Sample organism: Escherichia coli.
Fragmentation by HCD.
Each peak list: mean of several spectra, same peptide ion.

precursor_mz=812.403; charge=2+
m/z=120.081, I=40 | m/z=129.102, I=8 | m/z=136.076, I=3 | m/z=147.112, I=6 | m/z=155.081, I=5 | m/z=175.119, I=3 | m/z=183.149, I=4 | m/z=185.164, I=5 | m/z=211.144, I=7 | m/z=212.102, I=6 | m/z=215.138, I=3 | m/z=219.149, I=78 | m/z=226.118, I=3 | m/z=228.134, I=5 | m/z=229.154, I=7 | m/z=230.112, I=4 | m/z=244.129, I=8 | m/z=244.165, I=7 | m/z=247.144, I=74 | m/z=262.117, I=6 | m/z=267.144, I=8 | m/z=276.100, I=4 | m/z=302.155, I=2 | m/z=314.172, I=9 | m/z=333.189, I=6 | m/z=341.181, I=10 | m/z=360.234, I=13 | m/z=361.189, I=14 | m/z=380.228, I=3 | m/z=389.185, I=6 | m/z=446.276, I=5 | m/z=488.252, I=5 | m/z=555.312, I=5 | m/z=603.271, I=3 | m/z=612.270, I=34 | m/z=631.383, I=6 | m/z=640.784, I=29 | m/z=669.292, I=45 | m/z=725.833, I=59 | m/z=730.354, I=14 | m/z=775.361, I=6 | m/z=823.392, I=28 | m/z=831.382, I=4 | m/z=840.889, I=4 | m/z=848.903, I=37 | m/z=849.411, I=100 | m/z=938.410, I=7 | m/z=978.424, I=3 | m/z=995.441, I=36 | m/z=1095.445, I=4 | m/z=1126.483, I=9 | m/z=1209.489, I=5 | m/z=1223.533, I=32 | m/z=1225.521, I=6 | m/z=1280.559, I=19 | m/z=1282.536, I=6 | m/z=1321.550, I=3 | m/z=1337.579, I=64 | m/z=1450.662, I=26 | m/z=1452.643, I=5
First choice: FVIGGPM[Oxidation]GDCGLTGRK
Match probability: 90%
Not ruled out: -
Modified residues: oxidation on M7
Formula: C69H114N20O21S2
Calculated mass: 1622.7909 Da
Explained intensity: 37%
Backbone bonds with an ion: 6 of 15
Protein match: S-adenosylmethionine synthase (metK, P0A817)
Protein positions: 231-246
Organism: Escherichia coli
Residues the ladder does not order: F1-V2, G4-G8, D9-C10, G11-G14
Fragment annotation:
120.081,immonium F
129.102,y1-H2O
147.112,y1
212.102,internal-GGP
219.149,a2
228.134,internal-IGG
247.144,b2
360.234,b3
631.383,y6
730.354,b15-H2O^2+
775.361,b8
831.382,y8-H2O
849.411,y8
1321.550,b14